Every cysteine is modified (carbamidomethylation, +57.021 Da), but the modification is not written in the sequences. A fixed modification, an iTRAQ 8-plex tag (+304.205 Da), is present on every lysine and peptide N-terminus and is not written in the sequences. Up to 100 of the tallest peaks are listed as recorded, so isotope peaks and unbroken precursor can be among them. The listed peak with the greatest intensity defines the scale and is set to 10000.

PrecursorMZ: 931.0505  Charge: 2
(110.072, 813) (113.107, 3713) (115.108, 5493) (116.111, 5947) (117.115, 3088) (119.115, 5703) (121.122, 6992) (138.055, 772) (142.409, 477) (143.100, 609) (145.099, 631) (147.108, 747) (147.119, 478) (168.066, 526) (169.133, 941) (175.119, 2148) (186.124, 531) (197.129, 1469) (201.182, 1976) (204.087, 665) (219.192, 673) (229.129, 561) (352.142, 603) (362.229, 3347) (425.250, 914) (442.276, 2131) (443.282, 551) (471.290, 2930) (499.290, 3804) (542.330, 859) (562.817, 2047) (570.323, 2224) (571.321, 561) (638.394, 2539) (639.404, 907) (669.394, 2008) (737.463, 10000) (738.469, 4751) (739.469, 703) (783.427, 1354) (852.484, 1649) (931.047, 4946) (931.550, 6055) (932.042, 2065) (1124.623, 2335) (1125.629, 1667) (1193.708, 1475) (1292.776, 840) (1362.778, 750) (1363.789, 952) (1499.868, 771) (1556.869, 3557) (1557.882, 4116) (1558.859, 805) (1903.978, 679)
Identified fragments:
| m/z | ion |
|---|---|
| 110.072 | imm H |
| 113.107 | reporter ion |
| 115.108 | reporter ion |
| 116.111 | reporter ion |
| 117.115 | reporter ion |
| 119.115 | reporter ion |
| 121.122 | reporter ion |
| 169.133 | int(VP-CO) |
| 175.119 | y1 |
| 197.129 | int(VP) |
| 229.129 | y2-NH3 |
| 362.229 | b1 |
| 425.250 | y4-NH3 |
| 442.276 | y4 |
| 443.282 | y4 isotope |
| 471.290 | a2 |
| 499.290 | b2 |
| 542.330 | a3 |
| 562.817 | b8++ |
| 570.323 | b3 |
| 638.394 | y6 |
| 669.394 | b4 |
| 737.463 | y7 |
| 738.469 | y7 isotope |
| 739.469 | y7 2nd isotope |
| 783.427 | b5 |
| 852.484 | y8 |
| 931.047 | parent++ |
| 931.550 | parent++ isotope |
| 1124.623 | b8 |
| 1125.629 | b8 isotope |
| 1362.778 | y13 |
| 1363.789 | y13 isotope |
| 1499.868 | y14 |
Peptide call: GHAVNLLDVPVPVAR [almost certain]
Modifications: only the fixed ones
Molecular formula: C77[13C]7H141N24[15N]O22
Monoisotopic mass: 1860.0888 Da
Mass error: -1.3 ppm
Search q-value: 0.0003
Residues the ladder does not order: P10-V11, P12-A14

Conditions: Protein digestion was performed with trypsin. Spectrometer: Q Exactive.